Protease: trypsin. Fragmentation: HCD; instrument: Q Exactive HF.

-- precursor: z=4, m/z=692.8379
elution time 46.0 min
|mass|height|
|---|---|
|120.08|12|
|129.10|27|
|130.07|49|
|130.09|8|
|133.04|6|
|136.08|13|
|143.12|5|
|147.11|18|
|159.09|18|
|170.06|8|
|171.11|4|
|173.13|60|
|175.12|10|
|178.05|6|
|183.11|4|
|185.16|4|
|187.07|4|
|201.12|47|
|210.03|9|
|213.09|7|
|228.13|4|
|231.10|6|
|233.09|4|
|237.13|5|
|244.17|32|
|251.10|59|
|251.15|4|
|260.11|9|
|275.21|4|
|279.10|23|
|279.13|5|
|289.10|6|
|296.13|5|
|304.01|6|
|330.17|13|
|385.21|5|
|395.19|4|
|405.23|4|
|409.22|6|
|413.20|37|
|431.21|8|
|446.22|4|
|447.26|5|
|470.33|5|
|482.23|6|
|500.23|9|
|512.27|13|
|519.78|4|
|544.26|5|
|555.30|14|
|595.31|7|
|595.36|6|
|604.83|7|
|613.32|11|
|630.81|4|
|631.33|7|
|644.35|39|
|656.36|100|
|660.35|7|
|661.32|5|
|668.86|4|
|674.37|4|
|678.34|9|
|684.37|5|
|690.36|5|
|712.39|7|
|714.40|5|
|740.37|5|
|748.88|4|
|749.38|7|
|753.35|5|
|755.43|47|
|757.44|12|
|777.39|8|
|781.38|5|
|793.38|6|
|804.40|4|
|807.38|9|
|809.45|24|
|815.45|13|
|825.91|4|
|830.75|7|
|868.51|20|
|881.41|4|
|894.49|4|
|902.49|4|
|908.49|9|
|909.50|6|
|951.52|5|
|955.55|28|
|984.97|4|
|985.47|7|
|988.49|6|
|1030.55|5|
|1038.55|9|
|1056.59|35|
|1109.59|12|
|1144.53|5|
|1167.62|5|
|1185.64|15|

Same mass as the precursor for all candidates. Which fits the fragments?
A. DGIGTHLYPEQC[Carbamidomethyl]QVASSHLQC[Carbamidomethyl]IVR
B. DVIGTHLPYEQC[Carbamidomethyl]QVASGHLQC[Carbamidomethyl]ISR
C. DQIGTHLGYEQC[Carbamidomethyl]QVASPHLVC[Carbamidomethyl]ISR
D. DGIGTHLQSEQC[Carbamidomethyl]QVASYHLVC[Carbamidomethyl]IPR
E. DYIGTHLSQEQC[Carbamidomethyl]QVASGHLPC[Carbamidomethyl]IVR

Select E (DYIGTHLSQEQC[Carbamidomethyl]QVASGHLPC[Carbamidomethyl]IVR). Ion types: b and y; matched: 1 for A, 3 for B, 2 for C, 4 for D and 17 for E.

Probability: 99%
What each peak is: 133.04 imm(C(cam)), 136.08 imm(Y), 175.12 y1, 251.10 a2, 279.10 b2, 296.13 internal GTH, 409.22 internal IGTH, 519.78 y9(2+), 555.30 y10(2+), 604.83 y11(2+), 644.35 y5, 660.35 y12-NH3(2+), 668.86 y12(2+), 740.37 y19(3+), 748.88 y13(2+), 749.38 y13(2+) isotope, 757.44 y6, 804.40 y14-NH3(2+), 830.75 y22(3+), 894.49 y7, 951.52 y8, 984.97 y17(2+), 985.47 y17(2+) isotope, 1038.55 y9, 1109.59 y10, 1144.53 b10
Likely also present: SLETSLVPLSDPK/2 at m/z 693.38, with 147.11 y1, 201.12 b2, 244.17 y2, 330.17 b3, 431.21 b4, 446.22 y4, 631.33 b6, 656.36 y6, 755.43 y7, 868.51 y8, 955.55 y9, 1056.59 y10, 1185.64 y11